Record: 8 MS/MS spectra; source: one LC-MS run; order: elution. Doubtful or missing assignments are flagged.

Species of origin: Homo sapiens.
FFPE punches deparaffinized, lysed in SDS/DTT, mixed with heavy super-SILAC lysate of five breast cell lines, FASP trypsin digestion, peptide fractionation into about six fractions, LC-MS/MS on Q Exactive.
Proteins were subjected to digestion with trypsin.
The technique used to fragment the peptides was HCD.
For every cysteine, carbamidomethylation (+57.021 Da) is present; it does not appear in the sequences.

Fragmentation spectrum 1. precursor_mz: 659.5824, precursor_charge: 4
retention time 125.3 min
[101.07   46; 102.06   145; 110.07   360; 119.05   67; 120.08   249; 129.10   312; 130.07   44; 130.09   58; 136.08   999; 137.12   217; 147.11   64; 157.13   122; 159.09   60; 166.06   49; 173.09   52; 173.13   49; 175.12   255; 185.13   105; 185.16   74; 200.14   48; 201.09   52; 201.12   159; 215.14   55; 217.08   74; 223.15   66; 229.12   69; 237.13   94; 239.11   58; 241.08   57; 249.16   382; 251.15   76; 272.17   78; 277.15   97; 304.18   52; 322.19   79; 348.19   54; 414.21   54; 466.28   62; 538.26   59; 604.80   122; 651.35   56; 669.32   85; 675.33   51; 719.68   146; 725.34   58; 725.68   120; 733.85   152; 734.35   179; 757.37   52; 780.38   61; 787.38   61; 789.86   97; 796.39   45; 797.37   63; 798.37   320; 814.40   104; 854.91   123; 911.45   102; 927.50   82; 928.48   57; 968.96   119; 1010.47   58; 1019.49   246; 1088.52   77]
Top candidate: YLALHTDLLEEEARQEEEYKR
Probability: 0.99
Could also be: none
Elemental formula: C115H179N31O40
Calculated monoisotopic mass: 2634.2926 Da
Protein: Splicing factor, suppressor of white-apricot homolog (SFSWAP, Q12872)
Protein positions: 115-135
Ions assigned: y1 at 175.12, y3 at 466.28, y9++ at 604.80, y10++ at 669.32, y11++ at 733.85, y12++ at 798.37, y13++ at 854.91, y14++ at 911.45, y15++ at 968.96, y16++ at 1019.49, y17+++ at 725.68, b2 at 277.15, b3 at 348.19, b7 at 814.40, b8 at 927.50, y11-NH3++ at 725.34, y12-NH3++ at 789.86, b7-H2O at 796.39, a2 at 249.16, internal LA-CO at 157.13, internal EA-CO at 173.09, internal LA at 185.13, internal EA at 201.09, internal DL-CO at 201.12, internal TD at 217.08, internal LH-CO at 223.15, internal DL at 229.12, internal HT at 239.11, internal LH at 251.15, internal ALH at 322.19, internal RQE at 414.21, Imm-Q at 101.07, Imm-E at 102.06, Imm-H at 110.07, Imm-Y at 136.08, y11++ isotope at 734.35

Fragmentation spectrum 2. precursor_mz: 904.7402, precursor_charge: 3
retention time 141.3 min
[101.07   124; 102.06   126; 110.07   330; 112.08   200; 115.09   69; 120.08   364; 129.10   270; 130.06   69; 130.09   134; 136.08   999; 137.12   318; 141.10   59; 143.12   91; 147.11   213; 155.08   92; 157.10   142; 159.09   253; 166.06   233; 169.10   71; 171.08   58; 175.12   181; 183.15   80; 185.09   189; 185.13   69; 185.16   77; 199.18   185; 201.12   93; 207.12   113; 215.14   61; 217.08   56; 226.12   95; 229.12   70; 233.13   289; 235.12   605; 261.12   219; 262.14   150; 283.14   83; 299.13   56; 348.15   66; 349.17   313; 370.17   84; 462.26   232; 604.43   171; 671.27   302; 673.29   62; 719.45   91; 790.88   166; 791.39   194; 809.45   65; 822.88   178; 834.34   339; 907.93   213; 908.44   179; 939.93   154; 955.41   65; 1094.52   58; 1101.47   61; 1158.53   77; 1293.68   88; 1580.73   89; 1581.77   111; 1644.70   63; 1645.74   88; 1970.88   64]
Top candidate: YPSGGAWDPHPGQGFGESM[Oxidation]YLLSDK
Probability: 0.90
Could also be: none
Elemental formula: C122H170N30O39S
Calculated monoisotopic mass: 2711.1962 Da
Protein: Transient receptor potential cation channel subfamily M member 4 (TRPM4, Q8TD43)
Protein positions: 519-543
Ions assigned: y1 at 147.11, y2 at 262.14, y3 at 349.17, y4 at 462.26, y10 at 1158.53, y15++ at 822.88, y17++ at 939.93, b2 at 261.12, b3 at 348.15, b8 at 834.34, y1-H2O at 129.10, y1-NH3 at 130.09, y15-CH4SO++ at 790.88, a2 at 233.13, internal PG at 155.08, internal PS-CO at 157.10, internal PS at 185.09, internal LS at 201.12, internal PH-CO at 207.12, internal ES at 217.08, internal PH at 235.12, internal PGQ at 283.14, internal PSGG at 299.13, internal PSGGA at 370.17, Imm-Q at 101.07, Imm-E at 102.06, Imm-H at 110.07, Imm-F at 120.08, Imm-Y at 136.08, Imm-W at 159.09

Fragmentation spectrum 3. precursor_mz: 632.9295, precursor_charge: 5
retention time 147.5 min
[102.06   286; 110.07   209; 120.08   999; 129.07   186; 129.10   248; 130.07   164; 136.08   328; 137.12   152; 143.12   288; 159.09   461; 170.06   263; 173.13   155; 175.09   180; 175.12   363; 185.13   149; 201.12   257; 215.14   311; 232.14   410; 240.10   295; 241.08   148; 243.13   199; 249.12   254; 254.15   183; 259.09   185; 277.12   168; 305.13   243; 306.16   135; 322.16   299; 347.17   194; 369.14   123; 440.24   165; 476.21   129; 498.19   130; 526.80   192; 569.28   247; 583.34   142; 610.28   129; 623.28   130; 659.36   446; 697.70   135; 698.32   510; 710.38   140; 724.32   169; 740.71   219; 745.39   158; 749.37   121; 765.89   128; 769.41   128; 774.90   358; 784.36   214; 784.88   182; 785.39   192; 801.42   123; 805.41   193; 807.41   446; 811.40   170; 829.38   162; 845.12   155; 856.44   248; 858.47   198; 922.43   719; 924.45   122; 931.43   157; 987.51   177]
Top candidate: QQEELLAEENQRLREQLQLLEEQHR with an M+1 precursor
Probability: 0.35
Could also be: QQEELLAEEN[Deamidated]QRLREQLQLLEEQHR (0.15); QQEELLAEENQRLREQ[Deamidated]LQLLEEQHR (0.10); QQEELLAEENQ[Deamidated]RLREQLQLLEEQHR (0.10)
Ions assigned (best match): y1 at 175.12, y3 at 440.24, y4 at 569.28, y5 at 698.32, y6 at 811.40, y15+++ at 659.36, b2-NH3 at 240.10, b3-NH3 at 369.14, b4-NH3 at 498.19, b5-H2O at 610.28, Imm-E at 102.06, Imm-H at 110.07

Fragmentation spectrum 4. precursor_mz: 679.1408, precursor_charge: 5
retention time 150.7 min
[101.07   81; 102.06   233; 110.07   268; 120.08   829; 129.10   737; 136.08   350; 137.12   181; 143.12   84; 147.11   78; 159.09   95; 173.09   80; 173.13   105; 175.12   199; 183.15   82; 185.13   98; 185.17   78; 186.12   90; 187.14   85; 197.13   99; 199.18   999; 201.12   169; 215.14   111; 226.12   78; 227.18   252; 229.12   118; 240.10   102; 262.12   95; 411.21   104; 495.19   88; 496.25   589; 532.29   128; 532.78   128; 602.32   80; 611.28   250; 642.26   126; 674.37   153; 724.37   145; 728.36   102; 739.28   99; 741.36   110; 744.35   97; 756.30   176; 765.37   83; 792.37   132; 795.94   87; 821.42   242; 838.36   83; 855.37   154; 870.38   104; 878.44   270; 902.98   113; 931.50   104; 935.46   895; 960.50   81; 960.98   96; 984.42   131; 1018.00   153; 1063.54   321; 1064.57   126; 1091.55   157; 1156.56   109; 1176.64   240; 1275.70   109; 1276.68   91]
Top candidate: ILNN[Deamidated]GHAFNVEFDDSQDKAVLKGGPLDGTYR
Probability: 0.65
Could also be: ILNNGHAFN[Deamidated]VEFDDSQDKAVLKGGPLDGTYR (0.10); ILN[Deamidated]NGHAFNVEFDDSQDKAVLKGGPLDGTYR (0.10); ILNNGHAFNVEFDDSQDKAVLKGGPLDGTYR with an M+1 precursor (0.10)
Protein: Carbonic anhydrase 2 (CA2, P00918)
Protein positions: 59-89
Ions assigned (best match): y1 at 175.12, y4 at 496.25, y5 at 611.28, y6 at 724.37, y7 at 821.42, y7++ at 411.21, y8 at 878.44, y9 at 935.46, y10 at 1063.54, y10++ at 532.29, y11 at 1176.64, y12 at 1275.70, y17++ at 902.98, y17+++ at 602.32, y18++ at 960.50, y19++ at 1018.00, y20++ at 1091.55, b2 at 227.18, b21-NH3++ at 1156.56, a2 at 199.18, internal KG at 186.12, internal VE-CO at 201.12, internal VE at 229.12, internal FN at 262.12, Imm-Q at 101.07, Imm-E at 102.06, Imm-H at 110.07, Imm-F at 120.08, Imm-Y at 136.08

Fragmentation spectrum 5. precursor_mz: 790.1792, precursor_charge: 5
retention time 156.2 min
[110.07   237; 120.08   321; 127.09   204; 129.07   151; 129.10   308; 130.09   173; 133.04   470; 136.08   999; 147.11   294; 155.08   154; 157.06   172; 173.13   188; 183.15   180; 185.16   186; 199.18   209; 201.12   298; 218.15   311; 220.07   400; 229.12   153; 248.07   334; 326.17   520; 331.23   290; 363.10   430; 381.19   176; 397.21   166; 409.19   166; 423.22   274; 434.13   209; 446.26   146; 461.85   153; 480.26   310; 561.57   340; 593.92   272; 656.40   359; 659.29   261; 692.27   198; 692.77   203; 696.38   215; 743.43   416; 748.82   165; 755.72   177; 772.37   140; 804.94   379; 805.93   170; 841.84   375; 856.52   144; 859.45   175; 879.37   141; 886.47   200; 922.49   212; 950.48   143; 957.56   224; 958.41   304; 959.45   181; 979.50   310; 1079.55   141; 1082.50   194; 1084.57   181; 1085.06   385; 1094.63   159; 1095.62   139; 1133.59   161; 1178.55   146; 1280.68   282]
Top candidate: CSDAAGYPHATHDLEGPPLDAYSIQGQ[Deamidated]HTISPLDLAK
Probability: 0.90
Could also be: CSDAAGYPHATHDLEGPPLDAYSIQ[Deamidated]GQHTISPLDLAK (0.05)
Elemental formula: C172H260N46O59S
Calculated monoisotopic mass: 3945.8479 Da
Protein: Poly(rC)-binding protein 1 (PCBP1, Q15365)
Protein positions: 201-237
Ions assigned (best match): y1 at 147.11, y2 at 218.15, y3 at 331.23, y4 at 446.26, y6 at 656.40, y7 at 743.43, y8 at 856.52, y9 at 957.56, y10 at 1094.63, y12 at 1280.68, y15++ at 804.94, y16++ at 886.47, y18++ at 979.50, y20++ at 1084.57, y21+++ at 755.72, b2 at 248.07, b3 at 363.10, b4 at 434.13, b13++ at 692.27, b13+++ at 461.85, b14++ at 748.82, b16++ at 841.84, b16+++ at 561.57, b17+++ at 593.92, y1-H2O at 129.10, y1-NH3 at 130.09, y2-NH3 at 201.12, a1 at 133.04, a2 at 220.07, internal GP-CO at 127.09, internal AG at 129.07, internal GP at 155.08, internal DL at 229.12, internal PLD at 326.17, internal LEGP at 397.21, internal PPLD at 423.22, internal PHATHD at 659.29, Imm-H at 110.07, Imm-Y at 136.08, b13++ isotope at 692.77, y20++ isotope at 1085.06

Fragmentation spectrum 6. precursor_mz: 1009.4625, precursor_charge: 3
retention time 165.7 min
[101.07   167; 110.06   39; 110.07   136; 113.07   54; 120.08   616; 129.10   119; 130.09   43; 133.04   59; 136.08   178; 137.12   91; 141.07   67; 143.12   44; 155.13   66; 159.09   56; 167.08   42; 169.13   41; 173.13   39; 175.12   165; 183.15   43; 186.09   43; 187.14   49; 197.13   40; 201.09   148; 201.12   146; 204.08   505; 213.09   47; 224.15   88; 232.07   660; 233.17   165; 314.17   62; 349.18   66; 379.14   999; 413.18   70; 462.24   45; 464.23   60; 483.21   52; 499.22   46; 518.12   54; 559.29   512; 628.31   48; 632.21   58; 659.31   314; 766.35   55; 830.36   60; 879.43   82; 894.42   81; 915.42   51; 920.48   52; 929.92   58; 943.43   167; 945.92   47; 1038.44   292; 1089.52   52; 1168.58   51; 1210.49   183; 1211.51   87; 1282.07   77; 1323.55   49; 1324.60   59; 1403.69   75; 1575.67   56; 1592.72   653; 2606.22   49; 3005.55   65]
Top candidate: CAFISQASATM[Oxidation]HLPATIGDYTDFYSSR
Probability: 0.90
Could also be: none
Elemental formula: C132H196N34O44S2
Calculated monoisotopic mass: 3025.3586 Da
Protein: Fumarylacetoacetase (FAH, P16930)
Protein positions: 105-131
Ions assigned: y1 at 175.12, y3 at 349.18, y5 at 659.31, y8 at 1038.44, y10 at 1210.49, y11 at 1323.55, y14 at 1592.72, y24++ at 1324.60, b2 at 232.07, b3 at 379.14, b14++ at 766.35, y14-NH3 at 1575.67, a1 at 133.04, a2 at 204.08, internal IS-CO at 173.13, internal IS at 201.12, Imm-Q at 101.07, Imm-H at 110.07, Imm-F at 120.08, Imm-Y at 136.08

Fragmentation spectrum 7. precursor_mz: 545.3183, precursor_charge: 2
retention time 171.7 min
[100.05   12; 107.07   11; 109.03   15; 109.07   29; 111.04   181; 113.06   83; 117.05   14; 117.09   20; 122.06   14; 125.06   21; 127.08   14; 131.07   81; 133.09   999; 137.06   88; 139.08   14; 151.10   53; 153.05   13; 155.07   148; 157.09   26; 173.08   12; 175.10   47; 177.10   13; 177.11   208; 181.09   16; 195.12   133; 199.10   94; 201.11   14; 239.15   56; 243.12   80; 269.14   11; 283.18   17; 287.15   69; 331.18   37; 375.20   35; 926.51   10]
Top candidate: CWRKKRR
Probability: 0.60
Could also be: none
Ions assigned: none

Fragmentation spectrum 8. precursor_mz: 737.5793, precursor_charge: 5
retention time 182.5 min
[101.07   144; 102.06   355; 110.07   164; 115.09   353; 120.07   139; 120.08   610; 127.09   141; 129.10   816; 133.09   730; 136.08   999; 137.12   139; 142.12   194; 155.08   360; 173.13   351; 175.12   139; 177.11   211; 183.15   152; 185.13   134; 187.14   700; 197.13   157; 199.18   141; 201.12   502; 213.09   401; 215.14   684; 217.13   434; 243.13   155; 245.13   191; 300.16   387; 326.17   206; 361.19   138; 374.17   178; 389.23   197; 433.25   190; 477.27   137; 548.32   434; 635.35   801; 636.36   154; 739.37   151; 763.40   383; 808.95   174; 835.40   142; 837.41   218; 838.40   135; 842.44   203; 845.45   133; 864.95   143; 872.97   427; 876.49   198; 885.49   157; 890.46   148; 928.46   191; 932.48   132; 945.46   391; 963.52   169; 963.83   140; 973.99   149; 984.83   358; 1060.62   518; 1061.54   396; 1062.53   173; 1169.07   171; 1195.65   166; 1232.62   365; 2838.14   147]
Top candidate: ITSGPFEPDLYKSEM[Oxidation]EVQDAELKALLQSSASRK
Probability: 0.90
Could also be: none
Elemental formula: C160H259N41O56S
Calculated monoisotopic mass: 3682.8400 Da
Protein: Proliferation-associated protein 2G4 (PA2G4, Q9UQ80)
Protein positions: 333-365
Ions assigned: y5 at 548.32, y6 at 635.35, y7 at 763.40, y8 at 876.49, y10 at 1060.62, y15++ at 808.95, y16++ at 872.97, y22++ at 1232.62, y26+++ at 984.83, b2 at 215.14, y1-H2O at 129.10, b2-H2O at 197.13, a2 at 187.14, internal PDL at 326.17, internal PFE at 374.17, Imm-Q at 101.07, Imm-E at 102.06, Imm-F at 120.08, Imm-Y at 136.08